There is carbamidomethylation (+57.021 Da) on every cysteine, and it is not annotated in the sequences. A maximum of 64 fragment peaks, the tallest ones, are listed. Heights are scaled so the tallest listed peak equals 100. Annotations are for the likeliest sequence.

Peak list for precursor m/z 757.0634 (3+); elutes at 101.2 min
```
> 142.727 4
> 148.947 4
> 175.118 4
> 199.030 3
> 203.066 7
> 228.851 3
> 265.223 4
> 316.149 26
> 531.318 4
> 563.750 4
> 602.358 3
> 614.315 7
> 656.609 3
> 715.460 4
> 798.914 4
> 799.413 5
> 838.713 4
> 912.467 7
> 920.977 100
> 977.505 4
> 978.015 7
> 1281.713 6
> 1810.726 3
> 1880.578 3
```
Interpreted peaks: 175.118 -> y1, 203.066 -> b2, 316.149 -> b3, 531.318 -> y5, 602.358 -> y6, 715.460 -> y7, 798.914 -> y15++, 799.413 -> y15++ isotope, 912.467 -> y17-NH3++, 920.977 -> y17++, 977.505 -> y18++, 978.015 -> y18++ isotope
ID: SDLLPFCRPGPEGQLAATALR
Confidence in the match: 90%
Modified residues: only the fixed ones; Chemical formula: C99H161N29O30S; Theoretical neutral mass: 2268.1685 Da; Precursor error: -0.1 ppm; Intensity explained: 79%; Backbone bonds with an ion: 8 of 20; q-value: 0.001; From protein: Rho guanine nucleotide exchange factor 1 (ARHGEF1, Q92888); Location: 809-829; Species: Homo sapiens; Measured neutral mass: 2268.168 Da; Cleavage: one end was not made by the enzyme; Order not fixed by the main ion series: S1-D2, P5-F6, C7-Q14, A17-L20

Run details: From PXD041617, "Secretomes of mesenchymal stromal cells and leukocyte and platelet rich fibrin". The sample material stems from Homo sapiens. Proteolysis: trypsin. Acquisition details: instrument LTQ Orbitrap Elite, fragmentation HCD.